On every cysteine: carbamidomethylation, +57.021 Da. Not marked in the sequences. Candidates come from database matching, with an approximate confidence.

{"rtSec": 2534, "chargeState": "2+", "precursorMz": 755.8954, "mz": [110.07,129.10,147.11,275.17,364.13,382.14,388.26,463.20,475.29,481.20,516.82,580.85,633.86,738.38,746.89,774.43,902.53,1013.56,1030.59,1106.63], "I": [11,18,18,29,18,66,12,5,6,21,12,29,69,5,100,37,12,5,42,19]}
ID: EDHVQKGEITVGAK
Estimated confidence: 0.99
Chemical formula: C64H107N19O23 | Precursor mass error: -1.6 ppm | Share of listed intensity explained: 85% | Cleavages seen: 8 of 13 | Source protein: Phosphoribosylformylglycinamidine synthase (purL, Q88P16) | Position in protein: 420-433 | Organism: Pseudomonas putida
Matched peaks: 110.07 imm. H, 129.10 y1-H2O+, 147.11 y1+, 275.17 y3+, 364.13 b3-H2O+, 382.14 b3+, 475.29 y5+, 481.20 b4+, 633.86 y12++, 746.89 precursor-H2O++, 774.43 y8+, 902.53 y9+, 1013.56 y10-NH3+, 1030.59 y10+

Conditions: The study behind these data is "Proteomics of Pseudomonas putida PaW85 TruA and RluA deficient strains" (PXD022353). Species sampled: Pseudomonas putida KT2440. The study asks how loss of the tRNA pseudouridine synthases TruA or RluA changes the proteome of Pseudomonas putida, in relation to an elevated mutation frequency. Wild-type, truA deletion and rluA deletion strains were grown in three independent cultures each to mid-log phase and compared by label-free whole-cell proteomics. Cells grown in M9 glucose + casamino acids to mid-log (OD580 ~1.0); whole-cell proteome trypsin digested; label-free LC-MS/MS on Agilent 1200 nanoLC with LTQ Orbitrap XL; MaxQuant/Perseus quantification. Sample details: strain: PaW85 (KT2440 isogenic); material: whole cells; genotype: rluA deletion; medium: M9 glucose + casamino acids; time: mid-log phase. The digesting enzyme was trypsin. Spectrometer: LTQ Orbitrap XL.